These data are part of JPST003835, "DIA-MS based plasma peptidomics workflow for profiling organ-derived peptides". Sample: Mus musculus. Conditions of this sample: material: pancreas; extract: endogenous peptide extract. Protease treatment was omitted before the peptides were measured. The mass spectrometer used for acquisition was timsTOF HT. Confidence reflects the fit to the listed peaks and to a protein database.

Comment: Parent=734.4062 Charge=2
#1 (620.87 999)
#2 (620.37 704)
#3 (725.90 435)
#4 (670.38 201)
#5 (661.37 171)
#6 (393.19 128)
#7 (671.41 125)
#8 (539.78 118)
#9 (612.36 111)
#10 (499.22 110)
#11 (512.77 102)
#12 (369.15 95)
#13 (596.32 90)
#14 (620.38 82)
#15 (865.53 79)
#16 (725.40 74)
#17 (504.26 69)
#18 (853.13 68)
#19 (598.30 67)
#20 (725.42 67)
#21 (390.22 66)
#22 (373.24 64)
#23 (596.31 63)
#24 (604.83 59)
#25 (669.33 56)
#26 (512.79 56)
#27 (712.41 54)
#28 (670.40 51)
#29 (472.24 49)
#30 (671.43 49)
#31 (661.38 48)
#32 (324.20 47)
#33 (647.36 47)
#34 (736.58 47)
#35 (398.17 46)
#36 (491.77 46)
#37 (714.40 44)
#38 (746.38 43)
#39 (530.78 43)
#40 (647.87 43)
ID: [Acetyl]-ADGGRVAQARALLQ
How sure: very strong, 99%
Mods: acetylation on the N-terminus | Chemical formula: C61H106N22O20 | Explained intensity: 65% | Bond coverage: 9 of 13 | Organism: Mus musculus | Precursor neutral mass: 1466.798 Da | Order not shown by the fragments: A1-D2, G3-R5, A9-R10
Assignments:
y(12)++ isotope: 620.87
y(12)++: 620.37
p-NH3++: 725.90
b(13)++: 661.37
y(6): 671.41
b(11)-NH3++: 539.78
b(5): 499.22
b(10)++: 512.77
p-H2O++: 725.40
b(10)-NH3++: 504.26
b(6): 598.30
y(3): 373.24
b(12)-NH3++: 596.31
b(12)++: 604.83
b(7): 669.33